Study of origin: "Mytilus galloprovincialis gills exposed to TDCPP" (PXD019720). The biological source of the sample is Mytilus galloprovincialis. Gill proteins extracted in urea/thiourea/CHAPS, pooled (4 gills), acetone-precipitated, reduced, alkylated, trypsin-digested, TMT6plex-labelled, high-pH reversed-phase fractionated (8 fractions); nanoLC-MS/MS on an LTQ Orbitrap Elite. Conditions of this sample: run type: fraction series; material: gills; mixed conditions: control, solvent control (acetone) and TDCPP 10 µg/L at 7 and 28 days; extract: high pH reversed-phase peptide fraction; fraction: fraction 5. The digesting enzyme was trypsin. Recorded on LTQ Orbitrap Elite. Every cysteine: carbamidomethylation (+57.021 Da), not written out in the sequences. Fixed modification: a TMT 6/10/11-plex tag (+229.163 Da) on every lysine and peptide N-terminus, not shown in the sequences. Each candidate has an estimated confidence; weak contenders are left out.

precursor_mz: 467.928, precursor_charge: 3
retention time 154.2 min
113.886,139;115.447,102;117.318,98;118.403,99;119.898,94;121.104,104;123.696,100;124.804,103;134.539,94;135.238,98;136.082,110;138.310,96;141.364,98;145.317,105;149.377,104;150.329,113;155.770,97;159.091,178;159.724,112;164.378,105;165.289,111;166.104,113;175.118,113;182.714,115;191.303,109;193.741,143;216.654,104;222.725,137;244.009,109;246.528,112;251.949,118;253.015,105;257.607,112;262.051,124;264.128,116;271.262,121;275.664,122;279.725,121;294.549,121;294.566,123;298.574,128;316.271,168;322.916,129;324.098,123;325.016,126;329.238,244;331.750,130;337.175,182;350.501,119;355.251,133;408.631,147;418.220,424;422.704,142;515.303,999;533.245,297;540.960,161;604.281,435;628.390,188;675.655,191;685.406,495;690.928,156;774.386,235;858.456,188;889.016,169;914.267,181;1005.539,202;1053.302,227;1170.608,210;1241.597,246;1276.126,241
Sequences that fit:
1. VADIGLADWGR (confident, 99%)
Mods: only the fixed ones
Molecular formula: C60[13C]4H101N16[15N]O18
Monoisotopic mass: 1400.7615 Da
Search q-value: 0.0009
Protein match: Adenosylhomocysteinase (MGAL_10B091492, A0A8B6DSL8)
Order not fixed by the main ion series: A2-D3, W9-G10
Fragment assignments: 175.118 -> y(1)+ +R | 418.220 -> y(3)+ +WG | 533.245 -> y(4)+ +D | 604.281 -> y(5)+ +A | 774.386 -> y(7)+ +GL | 329.238 -> b(1)+ +V | 515.303 -> b(3)+ +AD | 628.390 -> b(4)+ +I | 685.406 -> b(5)+ +G | 159.091 -> immonium W